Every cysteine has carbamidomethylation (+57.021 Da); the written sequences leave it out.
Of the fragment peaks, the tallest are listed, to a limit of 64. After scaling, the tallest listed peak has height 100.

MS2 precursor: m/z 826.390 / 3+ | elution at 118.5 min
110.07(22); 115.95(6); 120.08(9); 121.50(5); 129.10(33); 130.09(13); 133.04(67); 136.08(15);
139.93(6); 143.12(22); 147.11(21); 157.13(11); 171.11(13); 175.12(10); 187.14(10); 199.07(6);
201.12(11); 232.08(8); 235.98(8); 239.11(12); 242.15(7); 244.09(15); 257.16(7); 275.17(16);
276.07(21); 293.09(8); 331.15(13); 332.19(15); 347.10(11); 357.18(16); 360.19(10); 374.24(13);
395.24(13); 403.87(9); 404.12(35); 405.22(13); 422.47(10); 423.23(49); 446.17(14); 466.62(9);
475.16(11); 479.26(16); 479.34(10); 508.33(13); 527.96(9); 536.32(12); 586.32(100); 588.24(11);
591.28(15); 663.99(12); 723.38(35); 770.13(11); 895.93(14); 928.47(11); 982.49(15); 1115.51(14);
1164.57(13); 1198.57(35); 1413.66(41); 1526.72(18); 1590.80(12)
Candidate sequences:
- VACDQLYTLSQTDTSAHPDVQK: 99%
Mods: only the fixed ones | Calculated monoisotopic mass: 2476.1540 Da | Explained intensity: 62% | Backbone bonds with an ion: 12 of 21 | Measured neutral mass: 2476.148 Da | Order not shown by the fragments: V1-A2, Q5-L6, Y7-L9, S10-Q11, T12-D13, T14-A16, P18-D19
Assigned peaks:
y1 147.11
y2 275.17
y3 374.24
y5 586.32
y6 723.38
y9 982.49
y11 1198.57
y13 1413.66
y16 2+ 895.93
b2 171.11
b3 331.15
b4 446.17
y1-H2O 129.10
y1-NH3 130.09
y2-H2O 257.16
y11-NH3 2+ 591.28
a2 143.12
int LS 201.12
int AC 232.08
int QL 242.15
int DQ 244.09
int CD 276.07
int ACD 347.10
int DQL 357.18
int CDQ 404.12
imm. H 110.07
imm. C(cam) 133.04
imm. Y 136.08

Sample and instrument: Species: Homo sapiens. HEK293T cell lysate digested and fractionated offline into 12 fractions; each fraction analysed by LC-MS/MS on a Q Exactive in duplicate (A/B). Experimental condition: strain: HEK293T; material: cells; method: Q Exactive, data-dependent MS/MS. Digested with trypsin. Fragment ions were generated by HCD.